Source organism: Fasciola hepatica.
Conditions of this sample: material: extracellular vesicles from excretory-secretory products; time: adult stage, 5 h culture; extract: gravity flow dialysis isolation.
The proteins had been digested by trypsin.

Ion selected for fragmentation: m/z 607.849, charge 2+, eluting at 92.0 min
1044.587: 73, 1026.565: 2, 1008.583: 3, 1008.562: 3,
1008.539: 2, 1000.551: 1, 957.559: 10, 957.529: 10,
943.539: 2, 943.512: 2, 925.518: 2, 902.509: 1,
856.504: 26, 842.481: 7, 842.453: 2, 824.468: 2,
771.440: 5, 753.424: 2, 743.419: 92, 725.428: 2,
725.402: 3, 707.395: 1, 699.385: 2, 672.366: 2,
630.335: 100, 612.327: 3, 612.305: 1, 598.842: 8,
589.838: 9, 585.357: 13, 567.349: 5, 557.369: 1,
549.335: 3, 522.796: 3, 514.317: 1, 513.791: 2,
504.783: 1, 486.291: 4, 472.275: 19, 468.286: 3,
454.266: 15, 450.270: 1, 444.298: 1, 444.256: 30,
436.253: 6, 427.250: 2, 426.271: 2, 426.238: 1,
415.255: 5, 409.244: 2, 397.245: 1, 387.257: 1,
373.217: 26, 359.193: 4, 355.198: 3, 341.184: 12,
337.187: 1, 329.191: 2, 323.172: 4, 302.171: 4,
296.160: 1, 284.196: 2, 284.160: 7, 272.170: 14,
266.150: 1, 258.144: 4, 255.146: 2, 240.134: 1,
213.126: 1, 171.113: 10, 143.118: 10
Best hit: AVSTLIWATPR
Chance of being right: 99%
Modifications: none
Molecular formula: C56H91N15O15
Bond coverage: 8 of 10
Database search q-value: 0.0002
From protein: IST1 homolog (D915_006997, A0A4E0RWL4)
Taxon: Fasciola hepatica
Observed mass: 1213.683 Da
Labelled peaks: a(2) (143.118), b(2) (171.113), b(3)-H2O (240.134), y(2)-NH3 (255.146), b(3) (258.144), y(2) (272.170), STL-H2O internal (284.160), STL internal (302.171), b(4)-H2O (341.184), b(4) (359.193), y(3) (373.217), STLI internal (415.255), y(4) (444.256), b(5)-H2O (454.266), b(5) (472.275), y(9)-H2O^2 (513.791), y(9)^2 (522.796), a(6) (557.369), b(6)-H2O (567.349), b(6) (585.357), prec-H2O^2 (598.842), y(5)-H2O (612.327), y(5) (630.335), y(6)-H2O (725.402), y(6) (743.419), b(7)-H2O (753.424), b(7) (771.440), b(8)-H2O (824.468), b(8) (842.481), y(7) (856.504), b(9)-H2O (925.518), b(9) (943.512), y(8) (957.559), y(9)-H2O (1026.565), y(9) (1044.587)